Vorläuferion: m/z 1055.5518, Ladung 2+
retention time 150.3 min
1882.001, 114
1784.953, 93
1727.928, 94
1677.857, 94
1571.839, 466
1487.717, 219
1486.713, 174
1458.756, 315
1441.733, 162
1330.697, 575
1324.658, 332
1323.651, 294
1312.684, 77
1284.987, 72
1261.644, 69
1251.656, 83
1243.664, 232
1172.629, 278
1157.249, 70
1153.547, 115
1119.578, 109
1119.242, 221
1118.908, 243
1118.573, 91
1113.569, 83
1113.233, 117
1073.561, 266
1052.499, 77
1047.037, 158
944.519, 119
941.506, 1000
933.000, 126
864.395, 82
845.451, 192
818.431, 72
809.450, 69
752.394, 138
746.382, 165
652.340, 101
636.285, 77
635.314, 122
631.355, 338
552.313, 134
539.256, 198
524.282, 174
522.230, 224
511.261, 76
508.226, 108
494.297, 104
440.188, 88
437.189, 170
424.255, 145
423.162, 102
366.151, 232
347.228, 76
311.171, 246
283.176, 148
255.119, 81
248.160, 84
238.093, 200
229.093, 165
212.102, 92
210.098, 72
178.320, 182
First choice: NNPGGVLQSAVEVVDHFVTK - confident
Formula: C93H148N26O30
Calculated mass: 2109.0855 Da
Mass error: +1.7 ppm
Share of listed intensity explained: 61%
Cleavages seen: 17 of 19
Residues the ladder does not order: T19-K20
Fragment ions:
- 941.51: y18 2+
- 1330.70: y12
- 1571.84: y14
- 631.36: y5
- 1458.76: y13
- 1172.63: y10
- 1073.56: y9
- 311.17: int. PGGV
- 1243.66: y11
- 522.23: b6-NH3
- 539.26: b6
- 845.45: y7
- 746.38: y6
- 229.09: b2
- 1441.73: y13-NH3
- 1047.04: prec-NH3 2+
- 424.26: int. PGGVL
- 552.31: int. PGGVLQ
- 933.00: y18-NH3 2+
- 635.31: b7-NH3
- 944.52: y8
- 1882.00: y18
- 494.30: y4
- 423.16: b5-NH3
- 652.34: b7
- 1727.93: y16
- 1784.95: y17
- 212.10: int. NP
- 440.19: b5
- 248.16: y2
- 1312.68: y12-H2O
- 511.26: a6
- 347.23: y3

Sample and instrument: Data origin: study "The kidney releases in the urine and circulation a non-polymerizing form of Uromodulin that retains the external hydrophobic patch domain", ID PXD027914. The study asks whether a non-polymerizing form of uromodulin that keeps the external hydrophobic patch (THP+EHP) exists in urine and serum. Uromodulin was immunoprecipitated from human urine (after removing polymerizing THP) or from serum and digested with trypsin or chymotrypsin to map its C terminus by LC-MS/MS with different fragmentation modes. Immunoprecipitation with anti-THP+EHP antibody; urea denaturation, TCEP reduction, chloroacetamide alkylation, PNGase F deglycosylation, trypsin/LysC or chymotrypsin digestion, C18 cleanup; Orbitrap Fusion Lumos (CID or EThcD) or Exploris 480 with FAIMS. Recorded for this sample: organism: Homo sapiens; method: Orbitrap Fusion Lumos, trypsin digest, EThcD. Proteolysis: trypsin. Fragmentation by HCD.